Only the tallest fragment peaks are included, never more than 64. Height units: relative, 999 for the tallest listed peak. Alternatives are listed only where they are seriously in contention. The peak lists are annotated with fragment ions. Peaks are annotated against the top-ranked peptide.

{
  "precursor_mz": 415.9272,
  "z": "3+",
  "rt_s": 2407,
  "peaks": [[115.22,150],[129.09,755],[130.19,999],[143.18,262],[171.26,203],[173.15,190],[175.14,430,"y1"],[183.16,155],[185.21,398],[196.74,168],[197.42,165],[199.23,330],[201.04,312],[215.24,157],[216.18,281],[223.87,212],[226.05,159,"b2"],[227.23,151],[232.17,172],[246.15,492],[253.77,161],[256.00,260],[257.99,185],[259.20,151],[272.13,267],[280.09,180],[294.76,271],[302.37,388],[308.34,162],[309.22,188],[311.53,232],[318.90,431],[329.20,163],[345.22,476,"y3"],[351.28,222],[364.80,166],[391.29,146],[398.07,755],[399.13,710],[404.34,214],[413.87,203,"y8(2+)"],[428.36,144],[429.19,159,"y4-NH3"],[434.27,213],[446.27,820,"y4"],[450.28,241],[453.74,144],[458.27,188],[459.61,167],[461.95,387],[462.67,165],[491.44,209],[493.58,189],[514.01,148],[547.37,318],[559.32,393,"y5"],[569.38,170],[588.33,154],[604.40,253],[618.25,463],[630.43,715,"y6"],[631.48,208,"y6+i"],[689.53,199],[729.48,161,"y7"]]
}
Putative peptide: PKPPPVALTGIR
Confidence: secure, 99%
Modifications: none | Precursor error: -0.6 ppm | Matched intensity: 20% | Bonds covered: 8 of 11 | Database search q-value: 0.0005 | Order not shown by the fragments: P1-K2, G10-I11

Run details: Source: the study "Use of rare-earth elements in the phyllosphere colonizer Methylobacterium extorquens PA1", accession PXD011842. The sample was obtained from Methylorubrum extorquens PA1. Conditions of this sample: strain: PA1; material: bacterial cells. Proteins were subjected to digestion with trypsin. Fragment spectra were generated by HCD and measured on Orbitrap Fusion. The fragment scans are low resolution (about ±0.5 m/z).